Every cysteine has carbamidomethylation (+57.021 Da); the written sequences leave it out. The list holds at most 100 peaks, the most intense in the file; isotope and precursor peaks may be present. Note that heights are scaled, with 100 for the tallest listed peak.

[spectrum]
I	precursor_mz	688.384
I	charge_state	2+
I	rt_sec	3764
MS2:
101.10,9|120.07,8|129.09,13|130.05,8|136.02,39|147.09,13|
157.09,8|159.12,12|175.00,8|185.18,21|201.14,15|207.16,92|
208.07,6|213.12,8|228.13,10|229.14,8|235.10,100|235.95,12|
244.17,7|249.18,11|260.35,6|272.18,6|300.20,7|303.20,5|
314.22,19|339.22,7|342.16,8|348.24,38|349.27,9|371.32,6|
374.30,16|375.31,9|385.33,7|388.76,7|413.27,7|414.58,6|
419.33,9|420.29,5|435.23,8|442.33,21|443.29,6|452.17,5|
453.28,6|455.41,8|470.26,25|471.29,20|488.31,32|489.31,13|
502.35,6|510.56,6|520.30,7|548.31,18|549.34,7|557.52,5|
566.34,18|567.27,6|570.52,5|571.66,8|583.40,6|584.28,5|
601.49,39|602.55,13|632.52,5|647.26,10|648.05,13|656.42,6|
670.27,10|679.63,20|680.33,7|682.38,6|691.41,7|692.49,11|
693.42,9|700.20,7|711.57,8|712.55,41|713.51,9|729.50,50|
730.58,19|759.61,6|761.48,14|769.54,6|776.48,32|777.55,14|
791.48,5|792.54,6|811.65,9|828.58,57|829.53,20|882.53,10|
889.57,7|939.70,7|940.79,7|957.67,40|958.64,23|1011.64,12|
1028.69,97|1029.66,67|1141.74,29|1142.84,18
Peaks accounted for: 147.09: y1 +K, 260.35: y2 +L, 374.30: y3 +N, 488.31: y4 +N, 601.49: y5 +L, 729.50: y6 +Q, 828.58: y7 +V, 957.67: y8 +E, 1028.69: y9 +A, 1141.74: y10 +I, 235.10: b2 +AY, 348.24: b3 +I, 419.33: b4 +A, 548.31: b5 +E, 129.09: y1-H2O, 583.40: y5-H2O, 1011.64: y9-NH3, 207.16: a2, 520.30: a5, 470.26: y4-H2O or y8-H2O²⁺, 679.63: p-H2O²⁺, 136.02: imm Y, 489.31: y4 13C, 549.34: b5 13C, 602.55: y5 13C, 730.58: y6 13C, 829.53: y7 13C, 958.64: y8 13C, 1029.66: y9 13C, 1142.84: y10 13C
Possible identities:
- AYIAEVQLNNLK (prob. 99%)
Mods: none
Matched intensity: 58%
Bond coverage: 10 of 11
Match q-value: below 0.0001
Protein match: Uncharacterized protein (TGME49_291880, S8EXB5)
Protein positions: 87-98
Species: Toxoplasma gondii
Order taken from the database: A1-Y2

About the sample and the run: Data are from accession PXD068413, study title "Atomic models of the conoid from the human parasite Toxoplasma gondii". The sample was sourced from Toxoplasma gondii. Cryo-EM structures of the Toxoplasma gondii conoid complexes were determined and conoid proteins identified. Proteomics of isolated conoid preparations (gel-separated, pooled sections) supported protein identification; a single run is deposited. Cleavage enzyme: trypsin. Acquired on Orbitrap Eclipse. Fragment tolerance: 0.5 m/z.